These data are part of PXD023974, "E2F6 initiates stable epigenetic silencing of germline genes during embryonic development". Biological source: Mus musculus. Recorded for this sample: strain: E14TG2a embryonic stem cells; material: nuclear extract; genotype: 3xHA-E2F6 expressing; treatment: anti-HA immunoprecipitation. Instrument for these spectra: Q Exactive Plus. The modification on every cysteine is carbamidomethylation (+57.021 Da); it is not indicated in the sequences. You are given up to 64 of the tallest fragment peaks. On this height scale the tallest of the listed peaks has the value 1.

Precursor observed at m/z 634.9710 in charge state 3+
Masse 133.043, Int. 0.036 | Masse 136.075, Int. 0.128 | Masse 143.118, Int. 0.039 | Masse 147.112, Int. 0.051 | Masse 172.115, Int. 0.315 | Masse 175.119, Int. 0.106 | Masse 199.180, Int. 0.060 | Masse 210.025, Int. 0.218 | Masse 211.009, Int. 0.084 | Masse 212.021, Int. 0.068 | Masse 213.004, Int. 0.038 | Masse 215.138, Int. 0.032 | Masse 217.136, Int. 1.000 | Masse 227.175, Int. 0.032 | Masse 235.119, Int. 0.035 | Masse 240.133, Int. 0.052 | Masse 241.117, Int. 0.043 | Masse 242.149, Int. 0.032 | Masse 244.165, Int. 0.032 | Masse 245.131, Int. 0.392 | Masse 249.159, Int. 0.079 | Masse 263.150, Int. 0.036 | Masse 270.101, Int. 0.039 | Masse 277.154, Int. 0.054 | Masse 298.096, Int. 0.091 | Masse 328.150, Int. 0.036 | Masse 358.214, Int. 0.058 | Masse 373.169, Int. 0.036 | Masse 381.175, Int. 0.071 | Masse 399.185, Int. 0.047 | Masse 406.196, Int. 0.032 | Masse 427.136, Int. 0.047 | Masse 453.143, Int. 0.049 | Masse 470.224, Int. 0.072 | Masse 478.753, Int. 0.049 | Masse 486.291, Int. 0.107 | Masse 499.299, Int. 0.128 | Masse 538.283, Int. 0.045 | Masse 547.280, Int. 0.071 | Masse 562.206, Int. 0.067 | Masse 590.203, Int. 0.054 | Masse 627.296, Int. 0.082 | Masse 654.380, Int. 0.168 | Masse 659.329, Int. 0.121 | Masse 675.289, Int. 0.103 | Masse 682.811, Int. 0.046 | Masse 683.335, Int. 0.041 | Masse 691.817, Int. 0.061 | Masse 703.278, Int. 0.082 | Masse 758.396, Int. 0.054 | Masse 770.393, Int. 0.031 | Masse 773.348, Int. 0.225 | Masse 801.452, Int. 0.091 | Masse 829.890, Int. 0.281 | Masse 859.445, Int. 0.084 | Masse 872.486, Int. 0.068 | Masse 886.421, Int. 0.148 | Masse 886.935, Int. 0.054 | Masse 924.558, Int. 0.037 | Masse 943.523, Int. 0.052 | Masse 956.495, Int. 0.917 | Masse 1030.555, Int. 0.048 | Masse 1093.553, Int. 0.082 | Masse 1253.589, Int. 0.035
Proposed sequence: MLLYECHPTVCPAGVR (0.99)
Modifications: only the fixed ones
Calculated monoisotopic mass: 1901.8950 Da
Bonds covered: 11 of 15
From protein: Histone-lysine N-methyltransferase, H3 lysine-36 specific (Nsd1, O88491)
Species: Mus musculus
Interpreted peaks:
Masse 133.043, Int. 0.036 = immonium C(cam) | Masse 136.075, Int. 0.128 = immonium Y | Masse 143.118, Int. 0.039 = ? | Masse 147.112, Int. 0.051 = ? | Masse 172.115, Int. 0.315 = ? | Masse 175.119, Int. 0.106 = y1 | Masse 199.180, Int. 0.060 = LL-CO internal | Masse 210.025, Int. 0.218 = ? | Masse 211.009, Int. 0.084 = ? | Masse 212.021, Int. 0.068 = ? | Masse 213.004, Int. 0.038 = ? | Masse 215.138, Int. 0.032 = ? | Masse 217.136, Int. 1.000 = a2 | Masse 227.175, Int. 0.032 = LL internal | Masse 235.119, Int. 0.035 = HP internal | Masse 240.133, Int. 0.052 = ? | Masse 241.117, Int. 0.043 = ? | Masse 242.149, Int. 0.032 = ? | Masse 244.165, Int. 0.032 = ? | Masse 245.131, Int. 0.392 = b2 | Masse 249.159, Int. 0.079 = LY-CO internal | Masse 263.150, Int. 0.036 = ? | Masse 270.101, Int. 0.039 = CH-CO internal | Masse 277.154, Int. 0.054 = LY internal | Masse 298.096, Int. 0.091 = CH internal | Masse 328.150, Int. 0.036 = ? | Masse 358.214, Int. 0.058 = b3 | Masse 373.169, Int. 0.036 = ? | Masse 381.175, Int. 0.071 = ? | Masse 399.185, Int. 0.047 = ? | Masse 406.196, Int. 0.032 = LYE internal | Masse 427.136, Int. 0.047 = ECH internal | Masse 453.143, Int. 0.049 = YEC internal | Masse 470.224, Int. 0.072 = ? | Masse 478.753, Int. 0.049 = y9^2+ | Masse 486.291, Int. 0.107 = ? | Masse 499.299, Int. 0.128 = y5 | Masse 538.283, Int. 0.045 = ? | Masse 547.280, Int. 0.071 = y10^2+ | Masse 562.206, Int. 0.067 = ? | Masse 590.203, Int. 0.054 = YECH internal | Masse 627.296, Int. 0.082 = y11^2+ | Masse 654.380, Int. 0.168 = ? | Masse 659.329, Int. 0.121 = y6 | Masse 675.289, Int. 0.103 = ? | Masse 682.811, Int. 0.046 = y12-H2O^2+ | Masse 683.335, Int. 0.041 = ? | Masse 691.817, Int. 0.061 = y12^2+ | Masse 703.278, Int. 0.082 = ? | Masse 758.396, Int. 0.054 = y7 | Masse 770.393, Int. 0.031 = ? | Masse 773.348, Int. 0.225 = y13^2+ | Masse 801.452, Int. 0.091 = ? | Masse 829.890, Int. 0.281 = y14^2+ | Masse 859.445, Int. 0.084 = y8 | Masse 872.486, Int. 0.068 = ? | Masse 886.421, Int. 0.148 = ? | Masse 886.935, Int. 0.054 = ? | Masse 924.558, Int. 0.037 = ? | Masse 943.523, Int. 0.052 = ? | Masse 956.495, Int. 0.917 = y9 | Masse 1030.555, Int. 0.048 = ? | Masse 1093.553, Int. 0.082 = y10 | Masse 1253.589, Int. 0.035 = y11